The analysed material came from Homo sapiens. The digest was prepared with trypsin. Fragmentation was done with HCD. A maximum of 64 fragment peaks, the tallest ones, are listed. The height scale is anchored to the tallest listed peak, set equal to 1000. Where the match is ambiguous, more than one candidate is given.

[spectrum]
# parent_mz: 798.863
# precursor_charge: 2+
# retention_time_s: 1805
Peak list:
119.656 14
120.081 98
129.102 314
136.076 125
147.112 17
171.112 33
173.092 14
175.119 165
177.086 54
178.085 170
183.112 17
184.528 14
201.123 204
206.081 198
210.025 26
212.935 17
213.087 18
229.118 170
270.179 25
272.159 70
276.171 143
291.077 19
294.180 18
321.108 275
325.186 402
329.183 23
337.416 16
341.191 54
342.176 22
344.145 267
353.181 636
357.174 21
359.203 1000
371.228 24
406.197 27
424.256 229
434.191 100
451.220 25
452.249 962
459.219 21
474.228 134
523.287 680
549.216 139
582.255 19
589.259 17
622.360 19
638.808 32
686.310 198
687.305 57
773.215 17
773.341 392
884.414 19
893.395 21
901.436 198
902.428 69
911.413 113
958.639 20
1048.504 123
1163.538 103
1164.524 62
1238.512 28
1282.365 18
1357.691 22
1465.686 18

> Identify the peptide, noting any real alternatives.
[+42.0106]-YDLDFKSPDDPSR (confidence 99%)

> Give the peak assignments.
359.203: y3; 773.341: y7; 321.108: b2; 344.145: DLD internal; 201.123: DL-CO internal; 901.436: y8; 206.081: b1; 686.310: y6; 229.118: DL internal; 178.085: a1; 175.119: y1; 276.171: FK internal; 549.216: b4; 474.228: y4; 136.076: Imm-Y; 1048.504: y9; 911.413: b7; 1163.538: y10; 434.191: b3; 120.081: Imm-F; 341.191: y3-H2O; 638.808: y11++; 1238.512: b10; 406.197: a3; 451.220: y8++; 342.176: y3-NH3; 893.395: b7-H2O; 884.414: y8-NH3; 213.087: PD internal; 589.259: y5